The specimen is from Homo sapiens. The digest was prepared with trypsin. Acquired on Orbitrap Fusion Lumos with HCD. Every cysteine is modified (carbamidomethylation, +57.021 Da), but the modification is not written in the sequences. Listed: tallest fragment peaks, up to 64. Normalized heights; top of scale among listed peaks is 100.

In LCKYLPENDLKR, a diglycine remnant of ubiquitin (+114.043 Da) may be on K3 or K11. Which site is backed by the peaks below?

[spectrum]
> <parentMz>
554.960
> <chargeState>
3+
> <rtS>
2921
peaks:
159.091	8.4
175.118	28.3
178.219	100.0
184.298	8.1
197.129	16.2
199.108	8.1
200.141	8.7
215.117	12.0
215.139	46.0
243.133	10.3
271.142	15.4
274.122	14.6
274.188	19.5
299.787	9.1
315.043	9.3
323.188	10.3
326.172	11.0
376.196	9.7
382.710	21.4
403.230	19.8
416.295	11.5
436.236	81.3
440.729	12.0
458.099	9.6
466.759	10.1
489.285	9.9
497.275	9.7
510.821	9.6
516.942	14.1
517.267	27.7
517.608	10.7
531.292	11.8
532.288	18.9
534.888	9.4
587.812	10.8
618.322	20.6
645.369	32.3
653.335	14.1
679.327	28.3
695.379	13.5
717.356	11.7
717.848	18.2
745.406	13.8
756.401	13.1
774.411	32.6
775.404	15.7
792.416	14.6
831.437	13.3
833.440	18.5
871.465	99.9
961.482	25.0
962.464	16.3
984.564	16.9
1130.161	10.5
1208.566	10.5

The modification is on K3: LCK[GG]YLPENDLKR. It is K3, and not K11, that fits y7^2 at 436.236, y6 at 774.411 and y7 at 871.465.

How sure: confident
Ions assigned: y1 = 175.118, y3 = 416.295, y5 = 645.369, y5^2 = 323.188, y6 = 774.411, y7 = 871.465, y7^2 = 436.236, y10^2 = 695.379, y11^3 = 517.267, b2 = 274.122, b4 = 679.327, b5 = 792.416, y3-NH3^2 = 200.141, y6-H2O = 756.401